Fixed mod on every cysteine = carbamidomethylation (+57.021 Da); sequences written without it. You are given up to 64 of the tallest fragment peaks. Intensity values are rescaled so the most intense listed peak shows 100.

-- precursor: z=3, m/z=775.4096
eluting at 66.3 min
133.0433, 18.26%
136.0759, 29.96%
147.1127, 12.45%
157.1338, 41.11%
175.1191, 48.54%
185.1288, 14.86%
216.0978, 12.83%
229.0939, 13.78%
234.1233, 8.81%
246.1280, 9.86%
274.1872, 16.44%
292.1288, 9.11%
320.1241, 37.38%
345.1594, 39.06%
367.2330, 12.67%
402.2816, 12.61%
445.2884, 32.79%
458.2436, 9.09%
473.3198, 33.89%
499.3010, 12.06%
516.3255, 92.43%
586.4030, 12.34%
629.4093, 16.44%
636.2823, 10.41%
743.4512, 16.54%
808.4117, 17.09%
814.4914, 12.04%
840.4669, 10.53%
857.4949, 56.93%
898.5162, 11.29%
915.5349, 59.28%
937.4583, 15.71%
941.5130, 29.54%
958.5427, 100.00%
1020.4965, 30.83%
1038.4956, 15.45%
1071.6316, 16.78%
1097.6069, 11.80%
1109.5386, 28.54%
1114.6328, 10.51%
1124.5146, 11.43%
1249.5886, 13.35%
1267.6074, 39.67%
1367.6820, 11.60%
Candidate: AICIVHNETATGVTNNLAK[+43.0058]VR, 90%
Calculated mass: 2323.2067 Da
Precursor mass error: +0.1 ppm
Explained intensity: 71%
Cleavages seen: 17 of 20
Protein match: alanine--glyoxylate transaminase (KK1_023265, A0A151T1I8)
Location: 140-160
Organism: Cajanus cajan
Measured neutral mass: 2323.207 Da
Stretches of unproven order: A1-I2, V5-N7
Peak labels: 133.0433 = imm C(cam) | 157.1338 = a(2) | 175.1191 = y(1) | 185.1288 = b(2) | 216.0978 = int(TN) | 229.0939 = int(NN) | 274.1872 = y(2) | 345.1594 = b(3) | 445.2884 = y(3) | 458.2436 = b(4) | 499.3010 = y(4)-NH3 | 516.3255 = y(4) | 629.4093 = y(5) | 743.4512 = y(6) | 808.4117 = b(7) | 840.4669 = y(7)-NH3 | 857.4949 = y(7) | 937.4583 = b(8) | 941.5130 = y(8)-NH3 | 958.5427 = y(8) | 1020.4965 = b(9)-H2O | 1038.4956 = b(9) | 1097.6069 = y(10)-NH3 | 1109.5386 = b(10) | 1114.6328 = y(10) | 1249.5886 = b(12)-H2O | 1267.6074 = b(12)

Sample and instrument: Organism of origin: Cajanus cajan. Experimental condition: material: leaf. Digestion enzyme: trypsin. Which instrument? Q Exactive HF.